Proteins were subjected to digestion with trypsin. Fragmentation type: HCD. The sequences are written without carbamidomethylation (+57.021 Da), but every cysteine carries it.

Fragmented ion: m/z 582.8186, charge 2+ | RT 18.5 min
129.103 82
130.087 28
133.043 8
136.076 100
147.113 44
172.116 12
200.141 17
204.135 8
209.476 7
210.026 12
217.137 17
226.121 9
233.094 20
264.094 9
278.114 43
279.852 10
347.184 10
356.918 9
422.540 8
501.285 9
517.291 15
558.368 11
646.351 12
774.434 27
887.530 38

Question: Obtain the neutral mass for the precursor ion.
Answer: 1163.623 Da, which is the difference m/z − 1.00728 multiplied by 2.

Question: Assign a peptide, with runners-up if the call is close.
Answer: YNLKEEQLK [99%]

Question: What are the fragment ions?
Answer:
mz,ion
147.113,y1 +K
517.291,y4 +EQL
646.351,y5 +E
774.434,y6 +K
887.530,y7 +L
501.285,y8^2 +N
278.114,b2 +YN
129.103,y1-H2O
130.087,y1-NH3
136.076,immonium Y

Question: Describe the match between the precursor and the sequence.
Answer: +3.4 ppm, based on a calculated m/z of 582.8166.

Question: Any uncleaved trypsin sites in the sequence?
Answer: The sequence shows 1: after K4.

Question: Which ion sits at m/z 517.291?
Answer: m/z 517.291 is due to y4, that is, the last 4 residues (EQLK), charge 1+.

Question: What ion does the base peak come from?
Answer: Ion immonium Y is the peak at m/z 136.076: the immonium ion of tyrosine.